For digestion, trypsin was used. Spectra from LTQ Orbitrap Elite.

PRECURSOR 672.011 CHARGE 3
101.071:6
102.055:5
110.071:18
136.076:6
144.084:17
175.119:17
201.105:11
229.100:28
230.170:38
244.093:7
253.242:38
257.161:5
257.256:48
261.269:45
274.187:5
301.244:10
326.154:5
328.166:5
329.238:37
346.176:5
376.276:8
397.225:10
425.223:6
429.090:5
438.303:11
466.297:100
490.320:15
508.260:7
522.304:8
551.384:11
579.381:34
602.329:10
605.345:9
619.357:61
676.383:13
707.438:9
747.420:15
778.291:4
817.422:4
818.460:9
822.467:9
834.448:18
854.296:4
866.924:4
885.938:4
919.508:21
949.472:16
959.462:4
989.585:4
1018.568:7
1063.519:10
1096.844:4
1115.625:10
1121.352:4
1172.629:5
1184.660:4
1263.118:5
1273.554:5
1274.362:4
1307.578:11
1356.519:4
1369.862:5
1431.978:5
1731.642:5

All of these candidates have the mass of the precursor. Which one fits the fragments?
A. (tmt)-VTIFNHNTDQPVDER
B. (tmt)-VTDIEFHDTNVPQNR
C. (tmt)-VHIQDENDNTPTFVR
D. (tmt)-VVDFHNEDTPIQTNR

Option C, (tmt)-VHIQDENDNTPTFVR. b and y ions matched to peaks: 3 for A, 2 for B, 13 for C and 2 for D.

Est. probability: 99%
Interpreted peaks:
101.071 imm Q
102.055 imm E
110.071 imm H
175.119 y1+
230.170 cleaved tag
244.093 internal QD
257.161 y2-NH3+
274.187 y2+
301.244 a1+
328.166 internal PTF-H2O
329.238 b1+
346.176 internal PTF
438.303 a2+
466.297 b2+
522.304 y4+
551.384 a3+
579.381 b3+
602.329 y5-NH3+
619.357 y5+
707.438 b4+
817.422 y7-NH3+
822.467 b5+
834.448 y7+
949.472 y8+
1063.519 y9+
1307.578 y11+